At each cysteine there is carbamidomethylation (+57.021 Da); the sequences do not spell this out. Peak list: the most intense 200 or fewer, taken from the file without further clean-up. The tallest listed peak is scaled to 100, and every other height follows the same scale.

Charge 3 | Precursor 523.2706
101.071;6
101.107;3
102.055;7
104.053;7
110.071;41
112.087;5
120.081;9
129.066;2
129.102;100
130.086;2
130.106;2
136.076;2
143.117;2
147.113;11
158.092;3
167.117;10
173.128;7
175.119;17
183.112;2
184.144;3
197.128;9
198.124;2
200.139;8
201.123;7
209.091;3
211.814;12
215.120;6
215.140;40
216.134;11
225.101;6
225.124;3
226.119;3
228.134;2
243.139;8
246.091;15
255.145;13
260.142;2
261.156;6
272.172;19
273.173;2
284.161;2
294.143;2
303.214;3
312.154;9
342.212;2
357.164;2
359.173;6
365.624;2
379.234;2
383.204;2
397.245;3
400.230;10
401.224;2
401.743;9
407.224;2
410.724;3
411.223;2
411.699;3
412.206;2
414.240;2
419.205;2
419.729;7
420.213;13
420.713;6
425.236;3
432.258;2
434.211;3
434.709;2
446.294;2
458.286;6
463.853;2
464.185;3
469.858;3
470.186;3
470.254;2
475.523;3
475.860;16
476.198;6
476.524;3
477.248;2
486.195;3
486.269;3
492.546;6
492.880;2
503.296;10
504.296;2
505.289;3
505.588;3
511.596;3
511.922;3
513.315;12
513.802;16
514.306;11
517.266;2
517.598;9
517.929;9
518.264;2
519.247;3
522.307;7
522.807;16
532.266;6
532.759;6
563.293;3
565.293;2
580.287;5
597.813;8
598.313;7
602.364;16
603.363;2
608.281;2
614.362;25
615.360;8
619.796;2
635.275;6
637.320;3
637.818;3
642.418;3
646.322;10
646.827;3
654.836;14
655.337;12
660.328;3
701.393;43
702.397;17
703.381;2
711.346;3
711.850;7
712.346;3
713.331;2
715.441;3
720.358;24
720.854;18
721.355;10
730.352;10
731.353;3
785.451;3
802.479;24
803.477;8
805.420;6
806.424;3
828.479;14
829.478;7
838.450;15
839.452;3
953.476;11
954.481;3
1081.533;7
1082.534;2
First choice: KMNLQDHSTLQPR
Posterior probability: 99%
Modifications: none | Molecular formula: C65H110N22O21S | Precursor mass error: -2.3 ppm | Intensity explained: 43% | Bonds covered: 12 of 12 | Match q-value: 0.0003 | Organism: Mus musculus
Peak annotations:
ion	m/z
imm(Q)	101.071
a1	101.107
imm(M)	104.053
imm(H)	110.071
imm(R-NH3)	112.087
y1-NH3	158.092
y1	175.119
y2-NH3	255.145
b2	260.142
y2	272.172
y2+i	273.173
b3-NH3	357.164
int MNL	359.173
y3-NH3	383.204
y3	400.230
y7-H2O(2+)	410.724
y7-H2O(2+)+i	411.223
y7(2+)	419.729
b7(2+)	434.211
b7(2+)+i	434.709
y8(2+)	477.248
y4	513.315
precursor-H2O(3+)	517.266
precursor-NH3(3+)	517.598
precursor-NH3(3+)+i	517.929
precursor-NH3(3+)+2i	518.264
b9-H2O(2+)	519.247
y9-H2O(2+)	532.266
y9-NH3(2+)	532.759
y10(2+)	597.813
y10(2+)+i	598.313
y5	614.362
y5+i	615.360
y11-NH3(2+)	646.322
y11-NH3(2+)+i	646.827
y11(2+)	654.836
y11(2+)+i	655.337
y6	701.393
y6+i	702.397
y12-H2O(2+)	711.346
y12-NH3(2+)	711.850
y12-NH3(2+)+i	712.346
b6-NH3	713.331
y12(2+)	720.358
y12(2+)+i	720.854
y12(2+)+2i	721.355
b6	730.352
b6+i	731.353
y7	838.450
y7+i	839.452
y8	953.476
y8+i	954.481
y9	1081.533
y9+i	1082.534

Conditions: Organism(s): Mus musculus. The proteins were cleaved with trypsin. The mass spectrometer was Q Exactive.